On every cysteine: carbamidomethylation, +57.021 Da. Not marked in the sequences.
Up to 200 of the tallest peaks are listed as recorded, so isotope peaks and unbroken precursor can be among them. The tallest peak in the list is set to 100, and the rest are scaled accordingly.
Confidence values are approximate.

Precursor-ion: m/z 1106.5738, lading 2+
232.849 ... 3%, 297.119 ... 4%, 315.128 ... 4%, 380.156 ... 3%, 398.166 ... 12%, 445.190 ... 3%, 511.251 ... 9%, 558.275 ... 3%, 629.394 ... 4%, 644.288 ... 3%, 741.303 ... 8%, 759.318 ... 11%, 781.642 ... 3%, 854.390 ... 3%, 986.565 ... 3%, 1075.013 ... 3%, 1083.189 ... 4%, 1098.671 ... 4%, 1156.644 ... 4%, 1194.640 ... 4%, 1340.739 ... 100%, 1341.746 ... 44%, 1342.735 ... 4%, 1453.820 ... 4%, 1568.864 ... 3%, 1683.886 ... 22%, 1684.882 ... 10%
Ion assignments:
629.394: y6
986.565: y9 +LED
1156.644: y11 +AV
1340.739: y13 +PS
1453.820: y14 +I
1568.864: y15 +D
1683.886: y16 +D
315.128: b3 +EGQ
644.288: b6 +TID
759.318: b7 +D
297.119: b3-H2O
398.166: b4-H2O
511.251: b5-H2O
741.303: b7-H2O
854.390: b8-H2O
445.190: int TIDD
1341.746: y13 13C
1684.882: y16 13C
Best candidate: EGQTIDDIPSAVLEDAAQLVK - 90%
Calculated monoisotopic mass: 2211.1271 Da | Matched intensity: 89% | Bonds covered: 8 of 20 | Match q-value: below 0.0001 | Protein's organism: Nezara viridula | Observed mass: 2211.133 Da | Stretches of unproven order: E1-Q3, T4-I5, P9-S10, A11-V12, L13-D15, A16-K21

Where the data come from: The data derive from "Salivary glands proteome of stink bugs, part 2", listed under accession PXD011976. Material from Nezara viridula was analysed. Salivary gland proteomes of two phytophagous stink bugs, the invasive brown marmorated stink bug and the native southern green stink bug, were characterised by LC-MS/MS to compare salivary protein functions relevant to plant-insect interactions. This part of the dataset holds the southern green stink bug sample. Experimental condition: material: salivary glands; sex and stage: mature female; extract: soluble protein extract, trypsin digest. Protein digestion was performed with trypsin. Measured on Q Exactive Plus.